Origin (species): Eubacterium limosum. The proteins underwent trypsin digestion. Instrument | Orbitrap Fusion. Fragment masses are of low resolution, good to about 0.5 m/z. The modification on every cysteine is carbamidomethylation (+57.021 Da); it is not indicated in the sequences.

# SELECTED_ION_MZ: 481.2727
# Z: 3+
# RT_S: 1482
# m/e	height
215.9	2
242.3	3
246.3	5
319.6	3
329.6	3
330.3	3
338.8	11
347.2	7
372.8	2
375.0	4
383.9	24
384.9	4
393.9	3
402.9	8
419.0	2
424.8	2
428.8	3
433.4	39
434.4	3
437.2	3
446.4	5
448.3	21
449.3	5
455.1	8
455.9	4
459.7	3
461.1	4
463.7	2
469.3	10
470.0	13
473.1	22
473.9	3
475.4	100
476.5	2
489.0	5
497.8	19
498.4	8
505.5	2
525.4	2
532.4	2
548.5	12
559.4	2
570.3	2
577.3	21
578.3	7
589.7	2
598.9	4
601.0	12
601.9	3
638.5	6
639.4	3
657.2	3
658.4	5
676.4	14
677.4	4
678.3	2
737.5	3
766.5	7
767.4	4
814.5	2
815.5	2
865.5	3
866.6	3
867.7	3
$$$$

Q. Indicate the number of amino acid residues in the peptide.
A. The peptide is 13 residues long.

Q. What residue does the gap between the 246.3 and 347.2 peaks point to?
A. Delta = 100.9; match: threonine (T) (residue mass 101.0).

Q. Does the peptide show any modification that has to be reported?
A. The answer is no.

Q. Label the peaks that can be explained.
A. y2 = 246.3; y3 = 347.2; y4 = 448.3; y5 = 577.3; y6 = 676.4; y6++ = 338.8; y11++ = 601.0; b2 = 242.3; b6 = 638.5; b7 = 766.5; b7++ = 383.9; b8 = 865.5; b8++ = 433.4; b9++ = 497.8; b10++ = 548.5; b11++ = 598.9; p-H2O+++ = 475.4; y4 M+1 = 449.3; y5 M+1 = 578.3; b6 M+1 = 639.4; y6 M+1 = 677.4; b7 M+1 = 767.4

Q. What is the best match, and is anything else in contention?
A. KLPEGLQVETTAR (confidence 99%)

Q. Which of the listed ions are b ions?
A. b2, b6, b7, b8, b9, b10 and b11.

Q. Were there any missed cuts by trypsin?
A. 1, C-terminal to K1.

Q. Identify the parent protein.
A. OsmC family protein (B2M23_19670, A0AAC9QXY7), residues 11 to 23 (other genes whose proteins hold it: 1).